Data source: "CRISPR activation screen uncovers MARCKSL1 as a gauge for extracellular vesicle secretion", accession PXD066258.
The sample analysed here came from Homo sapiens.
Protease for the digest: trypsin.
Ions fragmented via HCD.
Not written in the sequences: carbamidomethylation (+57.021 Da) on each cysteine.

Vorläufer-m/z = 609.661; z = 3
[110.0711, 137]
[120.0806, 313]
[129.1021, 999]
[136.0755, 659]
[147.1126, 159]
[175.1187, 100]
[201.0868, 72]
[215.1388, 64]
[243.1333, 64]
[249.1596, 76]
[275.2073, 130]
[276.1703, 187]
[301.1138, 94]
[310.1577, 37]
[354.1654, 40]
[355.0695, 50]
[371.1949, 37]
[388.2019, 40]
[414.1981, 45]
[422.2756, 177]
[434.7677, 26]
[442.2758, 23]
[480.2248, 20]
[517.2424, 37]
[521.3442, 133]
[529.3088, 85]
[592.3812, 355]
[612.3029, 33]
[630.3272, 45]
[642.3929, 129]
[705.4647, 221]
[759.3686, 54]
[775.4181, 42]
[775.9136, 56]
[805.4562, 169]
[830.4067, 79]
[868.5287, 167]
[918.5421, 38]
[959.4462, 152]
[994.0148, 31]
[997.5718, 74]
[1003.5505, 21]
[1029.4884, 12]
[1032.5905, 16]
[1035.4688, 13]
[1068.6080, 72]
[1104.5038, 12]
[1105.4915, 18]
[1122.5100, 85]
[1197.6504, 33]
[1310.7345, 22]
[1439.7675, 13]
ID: MKQELEAEYLAVFKK (99%)
Mods: none
Molecular formula: C84H135N19O24S
Explained intensity: 80%
Protein: Sorting nexin-5 (SNX5, Q9Y5X3)
Protein's organism: Homo sapiens
Residues whose order the peaks leave open: M1-Q3
Fragment ions: 147.11 is y1 | 275.21 is y2 | 422.28 is y3 | 521.34 is y4 | 592.38 is y5 | 705.46 is y6 | 868.53 is y7 | 434.77 is y7++ | 997.57 is y8 | 1068.61 is y9 | 1197.65 is y10 | 1310.73 is y11 | 1439.77 is y12 | 388.20 is b3 | 517.24 is b4 | 630.33 is b5 | 759.37 is b6 | 830.41 is b7 | 959.45 is b8 | 480.22 is b8++ | 1122.51 is b9 | 129.10 is y1-H2O | 775.42 is y13-H2O++ | 775.91 is y13-NH3++ | 1104.50 is b9-H2O | 1105.49 is b9-NH3 | 201.09 is int EA | 215.14 is int EL-CO | 243.13 is int EL | 276.17 is int FK | 371.19 is int QEL | 120.08 is imm. F | 136.08 is imm. Y